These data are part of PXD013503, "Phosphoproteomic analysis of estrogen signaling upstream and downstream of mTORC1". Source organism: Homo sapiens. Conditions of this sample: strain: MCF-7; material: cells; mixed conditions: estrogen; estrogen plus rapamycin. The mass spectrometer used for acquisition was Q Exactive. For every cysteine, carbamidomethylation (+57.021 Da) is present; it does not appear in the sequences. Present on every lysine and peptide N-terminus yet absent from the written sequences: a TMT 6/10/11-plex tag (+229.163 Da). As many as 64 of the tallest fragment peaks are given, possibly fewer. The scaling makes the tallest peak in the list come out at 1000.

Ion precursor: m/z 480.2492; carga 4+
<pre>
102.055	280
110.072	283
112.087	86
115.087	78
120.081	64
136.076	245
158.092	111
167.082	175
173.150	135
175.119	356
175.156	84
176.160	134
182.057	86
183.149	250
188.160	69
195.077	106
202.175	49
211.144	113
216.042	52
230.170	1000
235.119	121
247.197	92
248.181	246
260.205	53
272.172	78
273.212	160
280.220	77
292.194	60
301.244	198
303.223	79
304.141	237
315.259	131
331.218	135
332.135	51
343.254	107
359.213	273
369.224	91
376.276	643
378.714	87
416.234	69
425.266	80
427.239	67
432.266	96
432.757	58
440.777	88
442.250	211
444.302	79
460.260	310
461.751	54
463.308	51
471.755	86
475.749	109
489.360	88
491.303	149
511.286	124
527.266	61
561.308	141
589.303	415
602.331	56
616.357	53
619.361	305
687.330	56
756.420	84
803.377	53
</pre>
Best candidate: ETEPLVS[Phospho]PHQDK
Probability correct: 0.99
Lower-ranked matches: nothing close
Mods: phosphorylation on S7
Elemental formula: C75[13C]8H135N18[15N]2O29P
Theoretical neutral mass: 1916.9651 Da
Error: +1.4 ppm
Explained intensity: 51%
Cleavages seen: 8 of 11
Source protein: Histone-lysine N-methyltransferase SETD2 (SETD2, Q9BYW2)
Measured neutral mass: 1916.968 Da
Interpreted peaks:
y1: 376.276
y2: 491.303
y3: 619.361
y4: 756.420
y4^2: 378.714
y5^2: 427.239
b1: 359.213
b2: 460.260
b3: 589.303
y3-NH3: 602.331
y6-H3PO4^2: 461.751
y7-H3PO4^2: 511.286
y9-H3PO4^2: 616.357
b2-H2O: 442.250
a1: 331.218
a2: 432.266
a3: 561.308
precursor-H2O^4: 475.749
E immonium: 102.055
H immonium: 110.072
tag ion: 230.170